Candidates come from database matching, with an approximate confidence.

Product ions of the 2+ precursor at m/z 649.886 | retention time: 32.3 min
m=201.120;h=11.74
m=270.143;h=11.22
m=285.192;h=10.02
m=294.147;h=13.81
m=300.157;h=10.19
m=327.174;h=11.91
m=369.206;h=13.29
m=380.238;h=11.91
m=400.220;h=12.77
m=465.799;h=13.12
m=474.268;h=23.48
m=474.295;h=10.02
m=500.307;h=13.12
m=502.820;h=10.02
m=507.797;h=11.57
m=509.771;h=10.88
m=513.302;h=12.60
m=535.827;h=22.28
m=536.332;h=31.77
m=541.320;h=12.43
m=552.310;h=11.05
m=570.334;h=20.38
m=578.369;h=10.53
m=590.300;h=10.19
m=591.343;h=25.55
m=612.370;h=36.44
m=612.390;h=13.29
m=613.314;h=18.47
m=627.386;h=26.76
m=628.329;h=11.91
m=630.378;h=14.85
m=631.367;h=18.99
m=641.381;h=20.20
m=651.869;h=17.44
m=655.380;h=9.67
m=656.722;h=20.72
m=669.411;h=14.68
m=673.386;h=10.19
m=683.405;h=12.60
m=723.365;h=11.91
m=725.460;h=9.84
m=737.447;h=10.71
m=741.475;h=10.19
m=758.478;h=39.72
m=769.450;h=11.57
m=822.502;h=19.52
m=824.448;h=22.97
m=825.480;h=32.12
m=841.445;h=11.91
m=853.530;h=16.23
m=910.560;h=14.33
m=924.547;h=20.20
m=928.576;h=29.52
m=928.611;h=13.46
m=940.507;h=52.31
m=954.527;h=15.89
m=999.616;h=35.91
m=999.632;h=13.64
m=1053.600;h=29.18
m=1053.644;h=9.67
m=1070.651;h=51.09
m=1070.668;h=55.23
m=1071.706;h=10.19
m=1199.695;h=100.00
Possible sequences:
- VEAAGLKVGDIVK 99%
Modified residues: none; Elemental formula: C58H103N15O18; Calculated monoisotopic mass: 1297.7606 Da; Backbone bonds with an ion: 9 of 12; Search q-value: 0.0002; Precursor neutral mass: 1297.757 Da; Order not shown by the fragments: G5-L6, V8-G9, V12-K13
Assignments:
  474.30 y4
  630.38 y6
  758.48 y7
  928.58 y9
  999.62 y10
  500.31 y10 2+
  1070.65 y11
  535.83 y11 2+
  1199.70 y12
  300.16 b3
  825.48 b9
  940.51 b10
  1053.60 b11
  513.30 y5-H2O
  612.37 y6-H2O
  910.56 y9-H2O
  1053.64 y11-NH3
  591.34 y12-H2O 2+
  201.12 a2
  641.38 precursor-NH3 2+
  285.19 internal-KVG
  400.22 internal-KVGD

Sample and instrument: Species listed for the study: Saccharomyces cerevisiae and Escherichia coli str. K-12 substr. W3110. The study develops a workflow to enrich newly synthesised proteins labelled by BONCAT (azidohomoalanine) using click chemistry and streptavidin affinity capture for metaproteomics. It was tested on a mixture of AHA-labelled E. coli shifted from glucose to lactose and unlabelled yeast. It was then applied to a laboratory biogas reactor community shifted from glucose to ethanol. Sample conditions: extract: newly synthesised protein eluate (amino acid-blocked streptavidin beads). Digested with trypsin. The instrument was Bruker Daltonics timsTOF series.